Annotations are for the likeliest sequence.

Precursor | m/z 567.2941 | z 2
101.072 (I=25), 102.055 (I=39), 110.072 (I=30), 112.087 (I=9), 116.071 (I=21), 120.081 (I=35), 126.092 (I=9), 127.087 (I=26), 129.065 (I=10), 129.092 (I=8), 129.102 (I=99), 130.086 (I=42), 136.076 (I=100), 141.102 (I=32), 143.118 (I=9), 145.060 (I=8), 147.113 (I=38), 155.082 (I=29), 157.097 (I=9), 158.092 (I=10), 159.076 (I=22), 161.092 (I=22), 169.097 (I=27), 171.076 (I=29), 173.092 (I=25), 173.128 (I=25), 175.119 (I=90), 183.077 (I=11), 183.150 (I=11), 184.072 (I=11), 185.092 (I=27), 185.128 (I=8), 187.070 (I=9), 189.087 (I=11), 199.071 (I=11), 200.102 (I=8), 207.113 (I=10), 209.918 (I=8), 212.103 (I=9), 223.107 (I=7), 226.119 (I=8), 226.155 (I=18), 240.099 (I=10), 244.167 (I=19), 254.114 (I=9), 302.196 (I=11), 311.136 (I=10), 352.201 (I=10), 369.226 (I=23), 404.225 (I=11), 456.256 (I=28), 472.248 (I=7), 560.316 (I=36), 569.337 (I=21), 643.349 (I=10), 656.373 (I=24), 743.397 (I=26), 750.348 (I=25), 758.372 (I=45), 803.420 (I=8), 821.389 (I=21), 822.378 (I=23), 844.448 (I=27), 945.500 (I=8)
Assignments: 175.119: y1; 369.226: y3; 456.256: y4; 569.337: y5; 656.373: y6; 743.397: y7; 844.448: y8; 945.500: y9; 189.087: b2; 158.092: y1-NH3; 352.201: y3-NH3; 171.076: b2-H2O; 161.092: a2; 112.087: immonium R-NH3
Best candidate: TSTTSSLSPPR
Assignment confidence: 99%
Alternatives: nothing close
Formula: C46H80N14O19
Precursor error: +1.1 ppm
Share of listed intensity explained: 24%
Bonds covered: 8 of 10
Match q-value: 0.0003
Source protein: Uncharacterized protein (PHATRDRAFT_43322, B7FRV5)
Residues: 141-151
Taxon: Phaeodactylum tricornutum
Neutral mass: 1132.574 Da

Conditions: The origin of the sample is Phaeodactylum tricornutum. Conditions of this sample: strain: Pt1 CCMP2561; material: cells; time: 7 days. Proteolysis: trypsin. Setup: Q Exactive HF, HCD.